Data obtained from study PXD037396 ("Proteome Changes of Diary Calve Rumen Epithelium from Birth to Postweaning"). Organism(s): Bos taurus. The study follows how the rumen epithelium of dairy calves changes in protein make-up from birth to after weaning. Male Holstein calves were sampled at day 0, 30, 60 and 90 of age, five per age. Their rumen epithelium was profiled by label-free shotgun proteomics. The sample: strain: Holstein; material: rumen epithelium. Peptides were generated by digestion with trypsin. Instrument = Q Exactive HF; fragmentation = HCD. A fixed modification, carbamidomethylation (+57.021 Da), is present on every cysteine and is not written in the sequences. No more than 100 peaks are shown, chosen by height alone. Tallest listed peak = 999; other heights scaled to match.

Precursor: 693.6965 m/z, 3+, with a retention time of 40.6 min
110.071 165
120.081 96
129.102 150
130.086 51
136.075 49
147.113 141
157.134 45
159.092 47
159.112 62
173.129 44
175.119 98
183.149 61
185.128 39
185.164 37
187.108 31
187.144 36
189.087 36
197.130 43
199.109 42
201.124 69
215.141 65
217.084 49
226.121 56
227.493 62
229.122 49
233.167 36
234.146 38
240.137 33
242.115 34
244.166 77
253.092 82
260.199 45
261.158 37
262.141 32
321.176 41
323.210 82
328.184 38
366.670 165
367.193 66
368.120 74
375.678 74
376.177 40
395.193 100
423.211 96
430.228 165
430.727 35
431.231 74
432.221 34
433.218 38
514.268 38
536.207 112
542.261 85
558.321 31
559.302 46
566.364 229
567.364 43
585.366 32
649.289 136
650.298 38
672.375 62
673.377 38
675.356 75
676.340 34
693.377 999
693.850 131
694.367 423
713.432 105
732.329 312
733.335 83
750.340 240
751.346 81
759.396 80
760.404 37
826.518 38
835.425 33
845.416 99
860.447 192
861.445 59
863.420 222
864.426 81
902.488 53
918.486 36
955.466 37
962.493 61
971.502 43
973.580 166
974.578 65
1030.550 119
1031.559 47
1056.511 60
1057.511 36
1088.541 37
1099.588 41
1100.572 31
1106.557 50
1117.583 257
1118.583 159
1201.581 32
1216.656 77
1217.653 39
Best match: HDDPALTLVSGLTSNKPADK
Probability correct: 0.99
Also possible: nothing close
Chemical formula: C89H147N25O32 | Precursor error: +1.6 ppm | Intensity explained: 53% | Bonds covered: 17 of 19 | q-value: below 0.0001 | Protein's organism: Bos taurus
Peak assignments: 732.329 (b7-H2O); 1117.583 (y11); 750.340 (b7); 863.420 (b8); 860.447 (y8); 110.071 (imm(H)); 366.670 (b7-H2O++); 430.228 (y4); 1118.583 (y11 iso1); 129.102 (y1-H2O); 147.113 (y1); 649.289 (b6); 1030.550 (y10); 536.207 (b5); 845.416 (b8-H2O); 423.211 (b8-H2O++); 733.335 (b7-H2O iso1); 253.092 (b2); 864.426 (b8 iso1); 751.346 (b7 iso1); 759.396 (y7); 1216.656 (y12); 368.120 (b3); 431.231 (y4 iso1); 375.678 (b7++); 215.141 (internal LT); 672.375 (y6); 159.112 (internal VS-CO); 962.493 (b9); 861.445 (y8 iso1); 130.086 (y1-NH3); 1106.557 (b11); 1031.559 (y10 iso1); 559.302 (y11++); 157.134 (internal AL-CO); 971.502 (y19++); 197.130 (internal LT-H2O); 1099.588 (y11-H2O); 376.177 (b7++ iso1); 1217.653 (y12 iso1); 185.128 (internal AL); 650.298 (b6 iso1); 673.377 (y6 iso1); 760.404 (y7 iso1); 1088.541 (b11-H2O); 187.144 (internal LT-CO); 189.087 (internal TS); 432.221 (b8++); 835.425 (a8); 262.141 (y2); 1100.572 (y11-NH3); 187.108 (internal VS); 558.321 (y5)